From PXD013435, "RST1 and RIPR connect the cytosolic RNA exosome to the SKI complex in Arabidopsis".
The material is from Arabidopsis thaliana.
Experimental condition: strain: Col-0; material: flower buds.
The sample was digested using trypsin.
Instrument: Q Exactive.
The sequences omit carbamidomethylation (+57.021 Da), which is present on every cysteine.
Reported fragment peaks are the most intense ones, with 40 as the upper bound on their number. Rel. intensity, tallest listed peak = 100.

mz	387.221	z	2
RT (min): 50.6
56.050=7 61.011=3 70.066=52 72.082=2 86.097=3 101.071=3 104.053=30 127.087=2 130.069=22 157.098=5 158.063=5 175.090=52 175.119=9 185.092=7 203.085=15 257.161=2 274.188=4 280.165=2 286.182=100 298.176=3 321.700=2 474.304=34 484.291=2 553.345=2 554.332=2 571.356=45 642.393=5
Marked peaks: 175.12 [y1 +R]; 274.19 [y2 +V]; 474.30 [y4 +SL]; 571.36 [y5 +P]; 286.18 [y5(2+)]; 642.39 [y6 +A]; 321.70 [y6(2+)]; 203.09 [b2 +MA]; 257.16 [y2-17]; 553.35 [y5-18]; 554.33 [y5-17]; 175.09 [a2]; 157.10 [int. PS-28]; 185.09 [int. PS]; 280.17 [int. PSL-18]; 298.18 [int. PSL]; 70.07 [imm(P)]; 72.08 [imm(V)]; 86.10 [imm(L/I)]; 104.05 [imm(M)]
Peptide: MAPSLVR
Chance of being right: 99%
Alternative assignments: nothing close
Elemental formula: C33H60N10O9S; Bond coverage: 5 of 6; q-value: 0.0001; Taxon: Arabidopsis thaliana